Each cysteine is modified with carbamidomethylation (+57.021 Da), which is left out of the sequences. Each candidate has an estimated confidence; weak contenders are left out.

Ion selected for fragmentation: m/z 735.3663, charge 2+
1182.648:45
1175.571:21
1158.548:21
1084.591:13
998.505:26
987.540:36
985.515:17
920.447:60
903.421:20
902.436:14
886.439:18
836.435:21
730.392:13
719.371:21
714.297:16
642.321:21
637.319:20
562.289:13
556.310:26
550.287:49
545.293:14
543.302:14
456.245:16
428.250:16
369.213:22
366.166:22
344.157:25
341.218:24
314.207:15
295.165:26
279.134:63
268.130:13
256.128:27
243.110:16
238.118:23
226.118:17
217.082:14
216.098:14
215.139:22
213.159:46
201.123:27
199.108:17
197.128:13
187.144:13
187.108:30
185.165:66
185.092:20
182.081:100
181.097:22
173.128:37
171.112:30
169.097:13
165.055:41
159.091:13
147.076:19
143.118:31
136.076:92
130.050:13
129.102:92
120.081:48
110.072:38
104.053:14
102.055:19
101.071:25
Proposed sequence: VITNQYNSPTGLY [99%]
Elemental formula: C66H100N16O22 | Theoretical neutral mass: 1468.7198 Da | Precursor mass error: -1.2 ppm | Cleavages seen: 9 of 12 | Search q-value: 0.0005 | Protein: PDZ and LIM domain protein 1 (Pdlim1, O70400) | Position in protein: 137-149 | Protein's organism: Mus musculus | Neutral mass: 1468.718 Da | Residues whose order the peaks leave open: V1-I2, P9-G11
Annotation:
* 182.081 = y1
* 295.165 = y2
* 550.287 = y5
* 637.319 = y6
* 213.159 = b2
* 314.207 = b3
* 428.250 = b4
* 556.310 = b5
* 719.371 = b6
* 920.447 = b8
* 1175.571 = b11
* 902.436 = b8-H2O
* 903.421 = b8-NH3
* 1158.548 = b11-NH3
* 185.165 = a2
* 238.118 = PTG-H2O internal
* 256.128 = PTG internal
* 344.157 = TNQ internal
* 369.213 = PTGL internal
* 101.071 = Imm-Q
* 136.076 = Imm-Y

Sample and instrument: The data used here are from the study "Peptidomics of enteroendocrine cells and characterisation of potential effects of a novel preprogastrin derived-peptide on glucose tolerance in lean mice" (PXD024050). The sample was taken from Mus musculus. Protease: none. Instrument: Q Exactive.